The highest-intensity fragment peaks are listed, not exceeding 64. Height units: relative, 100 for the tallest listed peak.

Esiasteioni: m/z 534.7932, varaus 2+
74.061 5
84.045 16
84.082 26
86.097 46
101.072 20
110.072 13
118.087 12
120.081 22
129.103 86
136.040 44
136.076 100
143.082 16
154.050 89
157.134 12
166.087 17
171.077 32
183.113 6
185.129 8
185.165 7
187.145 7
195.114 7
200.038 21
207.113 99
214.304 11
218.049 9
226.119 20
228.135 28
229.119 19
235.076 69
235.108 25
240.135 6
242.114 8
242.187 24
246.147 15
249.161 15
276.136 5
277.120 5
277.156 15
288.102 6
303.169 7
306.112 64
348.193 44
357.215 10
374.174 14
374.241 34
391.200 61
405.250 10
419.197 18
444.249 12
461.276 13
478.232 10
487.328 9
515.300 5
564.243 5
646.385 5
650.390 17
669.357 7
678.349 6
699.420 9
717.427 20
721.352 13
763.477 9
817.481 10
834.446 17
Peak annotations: 118.087 (y(1)), 246.147 (y(2)), 374.241 (y(3)), 487.328 (y(4)), 650.390 (y(5)), 763.477 (y(6)), 235.076 (b(2)), 306.112 (b(3)), 419.197 (b(4)), 228.135 (y(2)-H2O), 229.119 (y(2)-NH3), 357.215 (y(3)-NH3), 817.481 (y(7)-NH3), 171.077 (b(2)-CH4SO), 242.114 (b(3)-CH4SO), 288.102 (b(3)-H2O), 564.243 (b(5)-H2O), 391.200 (a(4)), 348.193 (int(AIY)), 405.250 (int(YLK)), 461.276 (int(AIYL)), 84.045 (imm(Q-NH3)), 84.082 (imm(K-NH3)), 86.097 (imm(L/I)), 101.072 (imm(Q)), 136.076 (imm(Y))
Best candidate: SM[Oxidation]AIYLKQV - near certain, 99%
PTMs: oxidation on M2; Theoretical neutral mass: 1067.5685 Da; Precursor mass error: +3.1 ppm; Cleavages seen: 7 of 8; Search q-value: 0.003; Source protein: Bile acid-CoA:amino acid N-acyltransferase (BAAT, Q14032); Protein's organism: Homo sapiens; Neutral mass: 1067.572 Da; Residues the ladder does not order: S1-M2

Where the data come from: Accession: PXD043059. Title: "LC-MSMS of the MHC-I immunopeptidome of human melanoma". Species sampled: Homo sapiens. Recorded for this sample: extract: MHC class I immunoprecipitated peptides. Peptides analyzed as is, no protease digest. Note that the instrument was orbitrap.